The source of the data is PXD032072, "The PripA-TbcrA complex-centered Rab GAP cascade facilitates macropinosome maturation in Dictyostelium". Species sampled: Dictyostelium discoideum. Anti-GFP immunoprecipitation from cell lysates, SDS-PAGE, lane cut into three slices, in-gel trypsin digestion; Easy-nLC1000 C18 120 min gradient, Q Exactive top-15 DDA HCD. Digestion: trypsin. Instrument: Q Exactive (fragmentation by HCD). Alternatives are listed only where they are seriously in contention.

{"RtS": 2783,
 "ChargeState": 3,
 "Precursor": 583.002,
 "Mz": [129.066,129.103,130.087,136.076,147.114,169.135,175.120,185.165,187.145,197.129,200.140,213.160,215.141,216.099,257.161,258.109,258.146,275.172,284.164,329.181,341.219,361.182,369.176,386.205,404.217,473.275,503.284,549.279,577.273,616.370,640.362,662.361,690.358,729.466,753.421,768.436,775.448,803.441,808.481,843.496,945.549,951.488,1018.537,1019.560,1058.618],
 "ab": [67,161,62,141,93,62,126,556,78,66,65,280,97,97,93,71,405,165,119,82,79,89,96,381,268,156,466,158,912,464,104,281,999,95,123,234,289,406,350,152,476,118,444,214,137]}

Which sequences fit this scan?
1) YRQEIITNLLVEQK: 0.99

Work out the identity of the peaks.
  129.103 y1-H2O
  130.087 y1-NH3
  136.076 immonium Y
  147.114 y1
  185.165 internal LV-CO
  187.145 internal IT-CO
  197.129 internal IT-H2O
  213.160 internal LV
  215.141 internal IT
  216.099 internal TN
  257.161 y2-H2O
  258.109 internal QE
  258.146 y2-NH3
  275.172 y2
  329.181 internal ITN
  341.219 internal NLL
  386.205 y3-H2O
  404.217 y3
  503.284 y4
  549.279 a4
  577.273 b4
  616.370 y5
  662.361 a5
  690.358 b5
  775.448 a6
  803.441 b6
  843.496 y7
  1018.537 b8

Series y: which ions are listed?
y1, y2, y3, y4, y5 and y7.

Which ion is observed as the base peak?
Ion: b5. m/z: 690.358. Corresponds to the first 5 residues (YRQEI), charge 1+.

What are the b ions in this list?
b4, b5, b6 and b8.